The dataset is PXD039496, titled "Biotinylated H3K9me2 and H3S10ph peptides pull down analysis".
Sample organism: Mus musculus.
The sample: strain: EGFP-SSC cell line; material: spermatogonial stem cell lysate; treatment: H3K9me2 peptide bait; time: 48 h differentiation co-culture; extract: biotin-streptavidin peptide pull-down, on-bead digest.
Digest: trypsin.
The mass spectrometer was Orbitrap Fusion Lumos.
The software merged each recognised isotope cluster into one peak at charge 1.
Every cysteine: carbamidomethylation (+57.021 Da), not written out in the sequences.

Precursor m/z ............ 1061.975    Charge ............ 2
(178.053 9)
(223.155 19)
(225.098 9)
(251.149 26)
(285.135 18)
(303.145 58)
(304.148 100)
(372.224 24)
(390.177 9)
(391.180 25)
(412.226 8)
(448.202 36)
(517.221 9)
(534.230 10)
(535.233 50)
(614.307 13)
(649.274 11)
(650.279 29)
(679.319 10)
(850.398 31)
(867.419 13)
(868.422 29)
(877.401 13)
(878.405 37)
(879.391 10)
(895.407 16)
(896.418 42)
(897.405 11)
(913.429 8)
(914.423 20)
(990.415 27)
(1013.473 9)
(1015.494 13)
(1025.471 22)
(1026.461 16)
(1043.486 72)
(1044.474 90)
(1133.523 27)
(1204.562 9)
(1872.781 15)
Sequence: HLSDSYSEAPLEDFCPQK
Confidence: probable
Molecular formula: C92H135N23O33S; Calculated monoisotopic mass: 2121.9313 Da; Explained intensity: 21%; Order not shown by the fragments: H1-L2, S3-E8, P10-D13, F14-C15, P16-K18
Annotation: {"223.155": "a2", "251.149": "b2", "372.224": "y3", "535.233": "b10-H2O^2", "679.319": "y5", "990.415": "b9", "1133.523": "y9", "1204.562": "y10", "1872.781": "y16"}